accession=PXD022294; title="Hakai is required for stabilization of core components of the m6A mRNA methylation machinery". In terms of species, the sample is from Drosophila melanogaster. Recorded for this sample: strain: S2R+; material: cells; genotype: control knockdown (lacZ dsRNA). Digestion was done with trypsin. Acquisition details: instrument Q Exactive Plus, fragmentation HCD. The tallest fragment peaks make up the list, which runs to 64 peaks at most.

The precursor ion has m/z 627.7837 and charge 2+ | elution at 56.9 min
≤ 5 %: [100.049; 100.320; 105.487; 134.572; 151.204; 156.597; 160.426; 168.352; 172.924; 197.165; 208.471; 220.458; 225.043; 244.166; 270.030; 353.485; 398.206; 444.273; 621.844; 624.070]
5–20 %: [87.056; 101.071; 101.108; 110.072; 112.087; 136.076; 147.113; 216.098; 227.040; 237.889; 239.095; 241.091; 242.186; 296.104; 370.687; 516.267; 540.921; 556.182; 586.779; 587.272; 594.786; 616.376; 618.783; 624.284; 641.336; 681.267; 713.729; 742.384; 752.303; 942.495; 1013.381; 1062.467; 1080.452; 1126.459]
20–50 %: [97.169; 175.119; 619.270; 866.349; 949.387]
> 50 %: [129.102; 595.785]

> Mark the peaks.
175.119: y1
681.267: y4
752.303: y5
866.349: y6
1013.381: y7
1126.459: y8
242.186: b2
1080.452: b8
949.387: y7-CH4SO
1062.467: y8-CH4SO
101.108: a1
595.785: precursor-CH4SO(2+)
618.783: precursor-H2O(2+)
619.270: precursor-NH3(2+)
87.056: imm. N
112.087: imm. R-NH3
136.076: imm. Y

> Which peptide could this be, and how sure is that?
KLM[Oxidation]NAYC[Nethylmaleimide]DR
Est. probability: 99%
Lower-ranked matches: none close

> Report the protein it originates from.
Small ubiquitin-related modifier (Sumo, O97102), residues 37 to 45.

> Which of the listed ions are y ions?
y1, y4, y5, y6, y7 and y8.

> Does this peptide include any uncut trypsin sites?
1 (after K1).

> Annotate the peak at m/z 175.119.
Ion y1 is the peak at m/z 175.119: the last residue (R), charge 1+.